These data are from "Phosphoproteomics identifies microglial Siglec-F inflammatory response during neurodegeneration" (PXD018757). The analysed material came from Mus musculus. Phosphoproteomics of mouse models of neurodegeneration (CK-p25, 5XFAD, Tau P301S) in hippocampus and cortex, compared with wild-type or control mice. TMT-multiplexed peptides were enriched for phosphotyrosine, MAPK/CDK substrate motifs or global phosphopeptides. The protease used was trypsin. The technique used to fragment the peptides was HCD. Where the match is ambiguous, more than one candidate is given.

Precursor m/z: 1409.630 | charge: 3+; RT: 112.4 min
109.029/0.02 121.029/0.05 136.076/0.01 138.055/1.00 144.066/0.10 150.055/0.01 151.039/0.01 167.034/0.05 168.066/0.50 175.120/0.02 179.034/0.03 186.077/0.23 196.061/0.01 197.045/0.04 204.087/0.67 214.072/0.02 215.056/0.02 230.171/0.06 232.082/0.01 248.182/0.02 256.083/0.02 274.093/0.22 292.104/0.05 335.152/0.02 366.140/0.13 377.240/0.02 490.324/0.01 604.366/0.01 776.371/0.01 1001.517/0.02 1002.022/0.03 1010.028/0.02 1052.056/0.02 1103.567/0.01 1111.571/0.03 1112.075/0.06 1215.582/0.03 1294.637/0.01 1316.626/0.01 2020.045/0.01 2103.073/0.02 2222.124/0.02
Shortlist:
1. [TMT6plex]-FLNVTPNVEVNVEC[Carbamidomethyl]R with an N-glycan of about 2206 Da, composition not settled, taking the precursor as the M+2 isotope peak	strong
Neutral mass: 4225.868 Da
Explained peaks: 138.055 [ox HexNAc fragment] | 144.066 [ox HexNAc fragment] | 168.066 [ox HexNAc-2H2O] | 175.120 [y1+] | 186.077 [ox HexNAc-H2O] | 204.087 [ox HexNAc] | 230.171 [cleaved tag] | 274.093 [ox NeuAc-H2O] | 292.104 [ox NeuAc] | 335.152 [y2+] | 366.140 [ox HexHexNAc] | 377.240 [b1+] | 490.324 [b2+] | 604.366 [b3+] | 776.371 [y6+] | 1010.028 [Y0++] | 1111.571 [Y1++] | 1112.075 [Y1++ iso1] | 1215.582 [y10+] | 1316.626 [y11+] | 2222.124 [Y1+]